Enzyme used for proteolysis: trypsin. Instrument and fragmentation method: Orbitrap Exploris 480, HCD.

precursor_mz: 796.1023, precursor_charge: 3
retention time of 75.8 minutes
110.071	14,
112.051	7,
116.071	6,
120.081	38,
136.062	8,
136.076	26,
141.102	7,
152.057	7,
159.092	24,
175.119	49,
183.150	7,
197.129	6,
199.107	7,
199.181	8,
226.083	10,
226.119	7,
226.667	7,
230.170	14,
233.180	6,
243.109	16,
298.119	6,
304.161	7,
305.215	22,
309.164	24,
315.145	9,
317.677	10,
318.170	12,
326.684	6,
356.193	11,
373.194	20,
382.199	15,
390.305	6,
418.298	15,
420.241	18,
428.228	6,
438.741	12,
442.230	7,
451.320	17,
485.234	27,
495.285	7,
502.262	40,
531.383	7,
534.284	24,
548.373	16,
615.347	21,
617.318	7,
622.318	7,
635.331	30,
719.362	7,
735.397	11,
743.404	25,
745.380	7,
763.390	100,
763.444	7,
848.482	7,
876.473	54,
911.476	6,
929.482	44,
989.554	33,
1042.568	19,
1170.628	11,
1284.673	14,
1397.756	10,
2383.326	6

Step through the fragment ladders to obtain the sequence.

Precursor record: m/z 796.1023 | charge 3+ | neutral mass 2385.285 Da.

Beginning at water plus a proton (19.018), read the y ions from the C-terminus:
y1 175.119: +156.101 = R
y2 304.161: +129.042 = E
y4 502.262: +198.101 = tentatively P + T, order unknown
y5 615.347: +113.085 = L/I
y6 743.404: +128.057 = Q
y7 929.482: +186.078 = W
y8 1042.568: +113.086 = L/I
y9 1170.628: +128.060 = Q
y10 1284.673: +114.045 = N
y11 1397.756: +113.083 = L/I
Remainder from the last y ion to MH+: 988.54 = a gap that this step does not resolve

Take a proton (1.007) as the start and read the b series from the N-terminus:
b1 420.241: +419.234 = D with the terminal +304.21
b2 534.284: +114.043 = N
b3 635.331: +101.047 = T
b4 763.390: +128.059 = Q
b5 876.473: +113.083 = L/I
b6 989.554: +113.081 = L/I

Combined: (+304.21)-DNTQLLLNQLWQL[198.101]ER. These steps give only the mass of each gap. Read L as L or I.

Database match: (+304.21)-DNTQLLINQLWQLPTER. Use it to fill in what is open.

- PT: calculated 198.100, observed 198.101
Peptide mass: 2385.298 Da (calculated).

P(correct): 99%
Assignments: 175.119 [y1]; 304.161 [y2]; 502.262 [y4]; 615.347 [y5]; 743.404 [y6]; 929.482 [y7]; 1042.568 [y8]; 1170.628 [y9]; 1284.673 [y10]; 1397.756 [y11]; 420.241 [b1]; 534.284 [b2]; 635.331 [b3]; 763.390 [b4]; 876.473 [b5]; 989.554 [b6]; 485.234 [y4-NH3]; 911.476 [y7-H2O]; 617.318 [b3-H2O]; 745.380 [b4-H2O]; 735.397 [a4]; 848.482 [a5]; 199.107 [int. PT]; 243.109 [int. NQ]; 315.145 [int. WQ]; 356.193 [int. INQ]; 428.228 [int. QLW]; 159.092 [immonium W]; 305.215 [tag ion]